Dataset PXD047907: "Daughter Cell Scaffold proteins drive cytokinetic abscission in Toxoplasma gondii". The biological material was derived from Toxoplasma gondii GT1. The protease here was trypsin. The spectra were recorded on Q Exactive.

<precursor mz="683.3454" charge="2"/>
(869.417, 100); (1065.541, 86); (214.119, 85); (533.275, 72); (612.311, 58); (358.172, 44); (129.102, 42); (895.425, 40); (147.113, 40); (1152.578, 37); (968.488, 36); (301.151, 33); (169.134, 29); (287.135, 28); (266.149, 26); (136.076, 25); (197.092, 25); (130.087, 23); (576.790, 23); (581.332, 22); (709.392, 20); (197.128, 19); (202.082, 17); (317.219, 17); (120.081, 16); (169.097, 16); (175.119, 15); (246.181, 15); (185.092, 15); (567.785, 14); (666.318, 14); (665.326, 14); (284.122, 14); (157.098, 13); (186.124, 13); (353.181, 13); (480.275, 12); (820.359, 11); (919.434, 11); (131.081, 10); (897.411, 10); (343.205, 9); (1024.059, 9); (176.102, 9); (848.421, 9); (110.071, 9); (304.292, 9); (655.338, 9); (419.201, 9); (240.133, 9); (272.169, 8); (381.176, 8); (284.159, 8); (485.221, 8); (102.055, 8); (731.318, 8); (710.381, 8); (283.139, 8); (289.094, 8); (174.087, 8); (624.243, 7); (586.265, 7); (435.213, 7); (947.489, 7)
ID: VNSPVC[+57.0215]QTYAVK
How sure: 99%
Modifications: carbamidomethylation on C6
Elemental formula: C59H96N16O19S
Theoretical neutral mass: 1364.6758 Da
Precursor error: +0.3 ppm
Intensity explained: 68%
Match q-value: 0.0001
From protein: DNA sliding clamp PCNA (TGGT1_247460, A0A125YTT0)
Taxon: Toxoplasma gondii
Precursor neutral mass: 1364.676 Da
Stretches of unproven order: V1-N2, T8-Y9
Identified fragments: {"y1-H2O": 129.102, "y1-NH3": 130.087, "immonium Y": 136.076, "y1": 147.113, "int(SP-CO)": 157.098, "int(PV-CO)": 169.134, "int(NS-CO)": 174.087, "int(SP)": 185.092, "a2": 186.124, "b2-NH3": 197.092, "int(PV)": 197.128, "int(NS)": 202.082, "b2": 214.119, "y2": 246.181, "int(SPV-H2O)": 266.149, "b3-H2O": 283.139, "b3-NH3": 284.122, "int(SPV)": 284.159, "int(C[+57.0215]Q)": 289.094, "b3": 301.151, "y3": 317.219, "b4-NH3": 381.176, "y7²⁺": 435.213, "int(PVC[+57.0215]Q)": 485.221, "y9²⁺": 533.275, "y10-H2O²⁺": 567.785, "y10²⁺": 576.790, "y5": 581.332, "int(PVC[+57.0215]QT)": 586.265, "y6": 709.392, "y7": 869.417, "y8": 968.488, "y9": 1065.541, "y10": 1152.578}